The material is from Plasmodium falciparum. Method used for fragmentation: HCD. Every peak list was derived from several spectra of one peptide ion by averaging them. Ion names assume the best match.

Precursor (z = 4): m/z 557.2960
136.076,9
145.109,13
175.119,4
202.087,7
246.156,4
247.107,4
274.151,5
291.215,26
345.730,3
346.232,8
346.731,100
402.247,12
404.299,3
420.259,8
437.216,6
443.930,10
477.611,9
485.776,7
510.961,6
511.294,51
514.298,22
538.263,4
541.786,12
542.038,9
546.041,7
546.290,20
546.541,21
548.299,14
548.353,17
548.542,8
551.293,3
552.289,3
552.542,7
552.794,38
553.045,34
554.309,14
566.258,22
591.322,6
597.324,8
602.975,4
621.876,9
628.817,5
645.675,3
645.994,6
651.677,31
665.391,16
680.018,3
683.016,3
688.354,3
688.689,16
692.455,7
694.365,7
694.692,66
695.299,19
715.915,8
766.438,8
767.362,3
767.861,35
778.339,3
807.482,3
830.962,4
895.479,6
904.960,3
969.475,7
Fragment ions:
  291.215 y1 +K(+144.10)
  420.259 y2 +E
  692.455 y3 +K(+144.10)
  346.731 y3²⁺
  807.482 y4 +D
  485.776 y5²⁺ +Y
  621.876 y6²⁺ +K(+144.10)
  665.391 y7²⁺ +S
  443.930 y7³⁺
  715.915 y8²⁺ +T
  477.611 y8³⁺
  766.438 y9²⁺ +T
  511.294 y9³⁺
  830.962 y10²⁺ +E
  554.309 y10³⁺
  895.479 y11²⁺ +E
  597.324 y11³⁺
  651.677 y12³⁺ +Y
  274.151 b1 +(+144.10)-E
  437.216 b2 +Y
  566.258 b3 +E
  695.299 b4 +E
  628.817 b8²⁺
  767.861 b10²⁺ +YD
  602.975 b11³⁺ +K(+144.10)
  645.994 b12³⁺ +E
  402.247 y2-H2O
  778.339 b5-H2O
  246.156 a1
  538.263 a3
  552.794 p-H2O⁴⁺
  553.045 p-NH3⁴⁺
  551.293 internal-K(+144.10)YD
  136.076 Y immonium
  145.109 intact tag
Candidate: (+144.10)-EYEETTSK(+144.10)YDK(+144.10)EK(+144.10)
Probability correct: 0.99
Modified residues: an iTRAQ 4-plex tag on the N-terminus, an iTRAQ 4-plex tag on K8, an iTRAQ 4-plex tag on K11 and an iTRAQ 4-plex tag on K13
Molecular formula: C87[13C]12H156N20[15N]4O33
Calculated monoisotopic mass: 2225.1551 Da
Explained intensity: 65%